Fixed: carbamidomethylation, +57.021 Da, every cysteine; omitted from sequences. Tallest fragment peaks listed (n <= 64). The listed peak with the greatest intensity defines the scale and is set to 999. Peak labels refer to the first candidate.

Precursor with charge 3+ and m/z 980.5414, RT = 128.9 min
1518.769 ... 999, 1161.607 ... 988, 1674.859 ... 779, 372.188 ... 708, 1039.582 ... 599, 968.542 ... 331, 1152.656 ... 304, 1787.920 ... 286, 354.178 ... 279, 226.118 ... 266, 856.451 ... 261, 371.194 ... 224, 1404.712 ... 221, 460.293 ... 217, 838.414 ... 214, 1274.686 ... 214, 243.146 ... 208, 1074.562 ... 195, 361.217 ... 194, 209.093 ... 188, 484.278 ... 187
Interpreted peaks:
226.118,b2-NH3
243.146,b2
354.178,b3-H2O
361.217,y3
371.194,ELQ internal
372.188,b3
460.293,y4
484.278,LQEI internal
968.542,b8
1039.582,b9
1074.562,y9
1152.656,b10
1161.607,y10
1274.686,y11
1518.769,y13
1674.859,y15
1787.920,y16
Candidate: NKELQEIIAILGVDELSEEDKIVVSR (90%)
Modifications: none | Formula: C128H219N33O45 | Explained intensity: 89% | Backbone bonds with an ion: 12 of 25 | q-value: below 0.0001

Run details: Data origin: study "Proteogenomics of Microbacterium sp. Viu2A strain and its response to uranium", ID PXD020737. Sample from Microbacterium sp. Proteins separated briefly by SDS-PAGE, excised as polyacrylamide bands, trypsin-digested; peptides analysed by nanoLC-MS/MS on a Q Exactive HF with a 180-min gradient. The digesting enzyme was trypsin. Instrument: Q Exactive HF.